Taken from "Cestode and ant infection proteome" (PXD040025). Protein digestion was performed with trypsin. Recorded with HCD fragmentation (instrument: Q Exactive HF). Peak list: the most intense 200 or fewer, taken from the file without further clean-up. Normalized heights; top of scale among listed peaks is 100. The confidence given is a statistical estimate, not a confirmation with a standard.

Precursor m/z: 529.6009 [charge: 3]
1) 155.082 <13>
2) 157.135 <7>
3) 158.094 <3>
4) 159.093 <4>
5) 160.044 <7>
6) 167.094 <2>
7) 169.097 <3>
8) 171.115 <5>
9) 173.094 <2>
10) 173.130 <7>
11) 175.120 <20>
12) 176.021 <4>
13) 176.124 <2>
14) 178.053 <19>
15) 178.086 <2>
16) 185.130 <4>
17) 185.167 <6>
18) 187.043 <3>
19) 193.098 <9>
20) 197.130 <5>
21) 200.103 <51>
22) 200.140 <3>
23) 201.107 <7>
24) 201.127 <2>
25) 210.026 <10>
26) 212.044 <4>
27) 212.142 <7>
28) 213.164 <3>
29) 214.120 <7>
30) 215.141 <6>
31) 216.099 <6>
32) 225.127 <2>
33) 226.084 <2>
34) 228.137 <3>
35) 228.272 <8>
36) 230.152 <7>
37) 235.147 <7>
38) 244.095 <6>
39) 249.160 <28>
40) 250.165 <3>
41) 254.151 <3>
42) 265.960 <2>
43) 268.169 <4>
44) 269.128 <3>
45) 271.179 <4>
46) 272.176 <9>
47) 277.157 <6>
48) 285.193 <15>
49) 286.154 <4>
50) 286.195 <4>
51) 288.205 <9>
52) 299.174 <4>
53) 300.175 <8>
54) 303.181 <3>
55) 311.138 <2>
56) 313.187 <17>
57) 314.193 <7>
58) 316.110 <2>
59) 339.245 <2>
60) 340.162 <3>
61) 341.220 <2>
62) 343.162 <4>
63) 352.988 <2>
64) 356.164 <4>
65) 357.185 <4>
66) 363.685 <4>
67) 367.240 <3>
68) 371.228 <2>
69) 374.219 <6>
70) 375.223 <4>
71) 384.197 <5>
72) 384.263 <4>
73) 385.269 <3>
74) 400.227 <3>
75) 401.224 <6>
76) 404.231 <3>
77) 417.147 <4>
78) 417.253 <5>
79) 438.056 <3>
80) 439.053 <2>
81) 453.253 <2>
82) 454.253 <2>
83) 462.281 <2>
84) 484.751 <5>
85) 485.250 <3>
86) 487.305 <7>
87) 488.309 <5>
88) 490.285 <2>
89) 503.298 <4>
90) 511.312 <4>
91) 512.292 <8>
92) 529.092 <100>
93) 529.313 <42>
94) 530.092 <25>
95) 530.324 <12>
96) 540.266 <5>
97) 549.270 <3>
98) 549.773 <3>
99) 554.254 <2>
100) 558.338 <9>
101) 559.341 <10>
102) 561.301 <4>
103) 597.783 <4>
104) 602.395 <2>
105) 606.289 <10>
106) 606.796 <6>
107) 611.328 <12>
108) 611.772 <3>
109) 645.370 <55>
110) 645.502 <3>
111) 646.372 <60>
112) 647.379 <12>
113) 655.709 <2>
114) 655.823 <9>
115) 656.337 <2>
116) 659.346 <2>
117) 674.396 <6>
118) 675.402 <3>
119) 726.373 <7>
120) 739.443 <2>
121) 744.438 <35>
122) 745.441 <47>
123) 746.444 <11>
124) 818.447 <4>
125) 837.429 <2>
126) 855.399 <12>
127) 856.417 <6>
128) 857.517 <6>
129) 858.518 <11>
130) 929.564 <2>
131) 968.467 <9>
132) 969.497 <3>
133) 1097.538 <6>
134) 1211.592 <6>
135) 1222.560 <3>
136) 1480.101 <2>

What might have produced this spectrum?
LYVNELEDH(+57.02)EIR
Conf.: 85%
Other contenders: none

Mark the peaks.
158.094 (y1-NH3), 175.120 (y1), 176.124 (y1 13C), 249.160 (a2), 250.165 (a2 13C), 271.179 (y2-NH3), 277.157 (b2), 288.205 (y2), 363.685 (y5++), 400.227 (y3-NH3), 417.253 (y3), 484.751 (y7++), 485.250 (y7++ 13C), 540.266 (y8-H2O++), 549.270 (y8++), 549.773 (y8++ 13C), 597.783 (y9-NH3++), 606.289 (y9++), 606.796 (y9++ 13C), 611.328 (y4), 655.823 (y10++), 855.399 (y6), 968.467 (y7), 1097.538 (y8), 1211.592 (y9)

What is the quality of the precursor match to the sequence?
+4.6 ppm, based on a calculated m/z of 529.5985.

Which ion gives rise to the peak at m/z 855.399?
The signal at m/z 855.399 corresponds to y6, namely the last 6 residues (EDHEIR), charge 1+.

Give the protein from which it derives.
Vitellogenin-3-like (LOC112462905, A0A6J1QVR6, Temnothorax curvispinosus), residues 411 to 422 (shared; other genes: 1).